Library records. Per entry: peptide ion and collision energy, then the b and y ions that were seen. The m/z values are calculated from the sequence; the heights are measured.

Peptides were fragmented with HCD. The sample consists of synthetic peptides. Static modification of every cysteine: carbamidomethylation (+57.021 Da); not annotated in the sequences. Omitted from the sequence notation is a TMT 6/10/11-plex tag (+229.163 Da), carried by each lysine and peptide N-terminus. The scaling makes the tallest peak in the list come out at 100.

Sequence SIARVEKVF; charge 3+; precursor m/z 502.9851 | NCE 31
166.086 | 35 y1; 265.155 | 27 y2; 317.202 | 21 b1;
329.216 | 85 b4(2+); 378.750 | 8 b5(2+); 430.286 | 85 b2;
443.271 | 75 b6(2+); 501.323 | 69 b3; 539.335 | 19 y7(2+);
595.877 | 42 y8(2+); 622.413 | 100 y3; 671.435 | 8 b8(2+);
751.455 | 56 y4; 850.524 | 56 y5; 885.536 | 12 b6

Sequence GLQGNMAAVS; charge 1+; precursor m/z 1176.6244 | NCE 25
287.192 | 2 b1; 400.276 | 7 b2; 528.334 | 20 b3;
585.356 | 7 b4; 699.399 | 17 b5; 777.356 | 2 y8;
830.439 | 30 b6; 890.440 | 1 y9; 901.476 | 46 b7;
972.513 | 68 b8; 1071.582 | 100 b9

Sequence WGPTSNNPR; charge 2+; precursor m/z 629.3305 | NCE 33
175.119 | 24 y1; 272.172 | 67 y2; 386.215 | 9 y3;
393.199 | 1 y7(2+); 416.250 | 100 b1; 473.271 | 41 b2;
500.258 | 6 y4; 587.290 | 7 y5; 671.371 | 13 b4;
758.403 | 8 b5; 785.390 | 22 y7; 842.411 | 66 y8;
872.446 | 16 b6; 986.489 | 35 b7

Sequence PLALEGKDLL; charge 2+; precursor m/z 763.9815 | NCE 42
132.102 | 3 y1; 245.186 | 8 y2; 327.223 | 9 b1;
440.307 | 77 b2; 511.344 | 100 b3; 544.332 | 3 y8(2+);
584.379 | 7 b7(2+); 624.428 | 42 b4; 641.892 | 63 b8(2+);
698.434 | 6 b9(2+); 717.471 | 9 y4; 753.471 | 26 b5;
774.492 | 41 y5; 810.492 | 9 b6; 903.535 | 22 y6;
1016.619 | 16 y7; 1087.656 | 16 y8; 1200.740 | 6 y9

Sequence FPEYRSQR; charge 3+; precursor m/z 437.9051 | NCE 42
175.119 | 35 y1; 273.659 | 3 y4(2+); 303.178 | 5 y2;
355.191 | 62 y5(2+); 377.239 | 100 b1; 390.210 | 30 y3;
419.712 | 1 y6(2+); 461.753 | 4 b5(2+); 468.238 | 25 y7(2+);
474.291 | 4 b2; 505.269 | 1 b6(2+); 569.298 | 2 b7(2+);
603.334 | 16 b3; 766.397 | 1 b4; 935.469 | 2 y7

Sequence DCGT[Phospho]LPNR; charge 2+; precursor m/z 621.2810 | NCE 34
175.119 | 73 y1; 289.162 | 8 y2; 345.197 | 60 b1;
386.215 | 100 y3; 499.299 | 74 y4; 505.228 | 16 b2;
562.249 | 13 b3

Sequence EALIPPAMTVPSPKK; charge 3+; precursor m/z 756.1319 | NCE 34
359.213 | 7 b1; 376.276 | 7 y1; 415.797 | 9 y3(2+);
430.250 | 11 b2; 459.313 | 1 y4(2+); 507.839 | 61 y5(2+);
543.334 | 42 b3; 557.373 | 8 y6(2+); 607.897 | 3 y7(2+);
656.418 | 100 b4; 673.418 | 2 y8(2+); 753.471 | 2 b5;
757.462 | 6 y10(2+); 805.989 | 42 y11(2+); 830.586 | 11 y3;
862.531 | 1 y12(2+); 917.618 | 4 y4; 921.561 | 5 b7;
1014.671 | 40 y5; 1113.740 | 2 y6; 1153.649 | 2 b9;
1214.787 | 3 y7

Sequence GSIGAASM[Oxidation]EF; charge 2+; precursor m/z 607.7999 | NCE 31
166.086 | 15 y1; 295.129 | 4 y2; 374.224 | 7 b2;
442.164 | 5 y3; 487.308 | 14 b3; 544.329 | 30 b4;
615.366 | 84 b5; 686.403 | 100 b6; 773.435 | 61 b7;
920.471 | 22 b8; 1049.513 | 7 b9